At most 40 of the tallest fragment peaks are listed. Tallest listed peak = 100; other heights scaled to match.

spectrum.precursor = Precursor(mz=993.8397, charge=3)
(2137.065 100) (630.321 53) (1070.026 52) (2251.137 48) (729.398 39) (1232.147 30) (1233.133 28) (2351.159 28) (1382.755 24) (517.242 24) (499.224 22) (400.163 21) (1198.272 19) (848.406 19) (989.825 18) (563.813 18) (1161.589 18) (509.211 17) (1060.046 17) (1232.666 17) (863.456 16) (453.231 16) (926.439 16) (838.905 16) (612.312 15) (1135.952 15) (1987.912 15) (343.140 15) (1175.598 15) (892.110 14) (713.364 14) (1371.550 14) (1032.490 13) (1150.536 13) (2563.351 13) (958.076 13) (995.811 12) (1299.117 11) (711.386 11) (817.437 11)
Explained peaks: y_11 = 1161.589, y_20 = 2137.065, y_21 +N = 2251.137, y_22++ +V = 1175.598, y_23++ +L = 1232.147, b_5 = 517.242, b_6 +L = 630.321, b_7 +V = 729.398, b_20++ = 1060.046, b_4-H2O = 400.163, b_5-H2O = 499.224, b_6-H2O = 612.312, b_7-H2O = 711.386
Assignment: GC(+57.02)VTVLVNPQGQVLSEHQATPC(+57.02)VTLGSK (60%)
Precursor neutral mass: 2978.497 Da

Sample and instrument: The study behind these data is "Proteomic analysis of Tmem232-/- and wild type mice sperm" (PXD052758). Sampled organism(s): Mus musculus. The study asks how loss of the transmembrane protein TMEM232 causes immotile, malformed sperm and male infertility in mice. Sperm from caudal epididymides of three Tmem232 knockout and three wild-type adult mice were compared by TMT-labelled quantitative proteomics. Conditions of this sample: material: sperm from caudal epididymis; time: 8 weeks old; multiplexed genotypes: Tmem232 knockout and wild type. The digest was prepared with trypsin. What were the spectra measured on? timsTOF Pro. The peak lists were processed by MaxQuant, which moves fragments of known charge to their 1+ m/z.